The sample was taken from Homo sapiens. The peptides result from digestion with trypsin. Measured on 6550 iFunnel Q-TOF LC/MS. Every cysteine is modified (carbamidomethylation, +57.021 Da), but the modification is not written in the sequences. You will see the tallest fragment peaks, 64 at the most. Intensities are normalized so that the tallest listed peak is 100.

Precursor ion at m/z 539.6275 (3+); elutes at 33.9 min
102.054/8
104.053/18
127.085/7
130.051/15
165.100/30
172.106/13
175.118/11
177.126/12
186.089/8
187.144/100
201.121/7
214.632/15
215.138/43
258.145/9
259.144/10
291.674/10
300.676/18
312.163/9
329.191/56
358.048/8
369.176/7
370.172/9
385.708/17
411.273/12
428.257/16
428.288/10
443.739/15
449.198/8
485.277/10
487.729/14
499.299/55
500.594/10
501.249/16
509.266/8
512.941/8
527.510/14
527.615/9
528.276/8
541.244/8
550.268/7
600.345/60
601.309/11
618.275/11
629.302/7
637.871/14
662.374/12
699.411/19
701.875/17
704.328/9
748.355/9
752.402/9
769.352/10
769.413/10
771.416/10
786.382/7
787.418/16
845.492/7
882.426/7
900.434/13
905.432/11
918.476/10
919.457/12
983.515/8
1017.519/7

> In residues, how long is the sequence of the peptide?
16 residues in total.

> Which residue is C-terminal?
Arginine (R)

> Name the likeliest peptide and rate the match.
1) TLSGLEVSMVTAVPGR | 99%

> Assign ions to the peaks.
187.144 a2, 600.345 y6, 329.191 y3, 499.299 y5, 215.138 b2, 165.100 y3^2+, 699.411 y7, 104.053 immonium M, 300.676 y6^2+, 701.875 y14^2+, 428.257 y4, 787.418 b8, 214.632 y4^2+, 900.434 b9-H2O, 175.118 y1, 601.309 b6, 918.476 b9, 769.413 b8-H2O, 291.674 y6-H2O^2+, 312.163 y3-NH3, 258.145 int LSG, 102.054 immonium E, 1017.519 b10, 201.121 int LS

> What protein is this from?
Glutathione reductase, mitochondrial (GSR, P00390), residues 301 to 316.